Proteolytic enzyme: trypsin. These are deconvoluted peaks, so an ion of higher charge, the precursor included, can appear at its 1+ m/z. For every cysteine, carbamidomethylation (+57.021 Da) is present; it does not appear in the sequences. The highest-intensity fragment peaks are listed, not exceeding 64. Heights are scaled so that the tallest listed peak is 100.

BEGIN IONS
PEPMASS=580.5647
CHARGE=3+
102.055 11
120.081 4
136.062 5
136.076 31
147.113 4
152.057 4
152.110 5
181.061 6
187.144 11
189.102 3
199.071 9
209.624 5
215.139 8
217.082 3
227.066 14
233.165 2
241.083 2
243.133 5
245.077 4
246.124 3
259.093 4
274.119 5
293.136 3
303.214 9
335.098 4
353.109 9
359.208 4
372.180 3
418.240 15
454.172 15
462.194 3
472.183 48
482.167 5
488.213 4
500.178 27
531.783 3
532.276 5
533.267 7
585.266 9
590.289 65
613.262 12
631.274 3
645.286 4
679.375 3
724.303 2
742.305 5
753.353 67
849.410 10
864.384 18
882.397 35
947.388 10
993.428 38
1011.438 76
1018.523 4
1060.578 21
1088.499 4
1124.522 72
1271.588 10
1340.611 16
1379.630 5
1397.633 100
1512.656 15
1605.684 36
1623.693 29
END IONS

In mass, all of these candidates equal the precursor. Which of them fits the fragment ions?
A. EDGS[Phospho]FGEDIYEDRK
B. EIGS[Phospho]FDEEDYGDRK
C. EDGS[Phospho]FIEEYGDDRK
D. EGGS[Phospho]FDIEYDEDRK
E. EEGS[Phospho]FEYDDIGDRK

C (EDGS[Phospho]FIEEYGDDRK). Ion types: b and y; matched: 8 for A, 9 for B, 13 for C, 5 for D and 6 for E.

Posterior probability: 99%
Peak labels: 147.113 y1, 303.214 y2, 152.110 y2(2+), 418.240 y3, 209.624 y3(2+), 533.267 y4, 590.289 y5, 753.353 y6, 882.397 y7, 1011.438 y8, 1124.522 y9, 1271.588 y10, 245.077 b2, 864.384 y7-H2O, 993.428 y8-H2O, 1340.611 y11-H3PO4, 1397.633 y12-H3PO4, 1512.656 y13-H3PO4, 227.066 b2-H2O, 631.274 b6-H3PO4, 102.055 a1, 217.082 a2, 215.139 IE-CO internal, 241.083 EE-H2O internal, 243.133 IE internal, 259.093 EE internal, 120.081 immonium F, 136.076 immonium Y